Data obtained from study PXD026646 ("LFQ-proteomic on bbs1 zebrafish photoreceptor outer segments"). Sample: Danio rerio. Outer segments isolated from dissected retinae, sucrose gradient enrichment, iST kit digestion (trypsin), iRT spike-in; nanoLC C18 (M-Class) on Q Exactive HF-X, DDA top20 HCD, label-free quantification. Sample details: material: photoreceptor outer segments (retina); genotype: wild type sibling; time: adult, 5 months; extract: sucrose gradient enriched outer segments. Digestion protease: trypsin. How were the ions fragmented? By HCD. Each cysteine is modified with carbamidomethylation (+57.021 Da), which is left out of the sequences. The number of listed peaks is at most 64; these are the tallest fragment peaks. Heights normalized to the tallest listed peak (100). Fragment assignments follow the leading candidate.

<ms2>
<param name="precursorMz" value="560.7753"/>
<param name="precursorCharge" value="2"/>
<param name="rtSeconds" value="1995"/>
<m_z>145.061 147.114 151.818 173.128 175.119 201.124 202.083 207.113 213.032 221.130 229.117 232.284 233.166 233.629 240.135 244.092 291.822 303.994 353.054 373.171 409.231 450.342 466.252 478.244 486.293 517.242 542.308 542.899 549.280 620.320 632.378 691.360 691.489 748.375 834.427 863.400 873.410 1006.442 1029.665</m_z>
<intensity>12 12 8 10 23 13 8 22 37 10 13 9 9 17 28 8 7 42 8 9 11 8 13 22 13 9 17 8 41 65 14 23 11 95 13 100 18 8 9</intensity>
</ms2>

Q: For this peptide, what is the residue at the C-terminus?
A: Arginine, written R.

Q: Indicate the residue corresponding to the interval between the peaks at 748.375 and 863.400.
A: Subtraction gives 115.025, which matches the residue mass of aspartate (D) (115.027).

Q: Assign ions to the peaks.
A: y1 175.119; y4 478.244; y5 549.280; y6 620.320; y7 691.360; y8 748.375; y9 863.400; b2 145.061; b4 373.171; b3-H2O 240.135; int SI-CO 173.128; int SI 201.124; int ID 229.117; int DGA 244.092

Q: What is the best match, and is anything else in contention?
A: GSIDGAAAATMR, probability 99%

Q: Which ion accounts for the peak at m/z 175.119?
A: The signal at m/z 175.119 corresponds to y1, namely the last residue (R), charge 1+.

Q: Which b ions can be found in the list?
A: b2 and b4.

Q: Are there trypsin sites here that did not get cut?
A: None.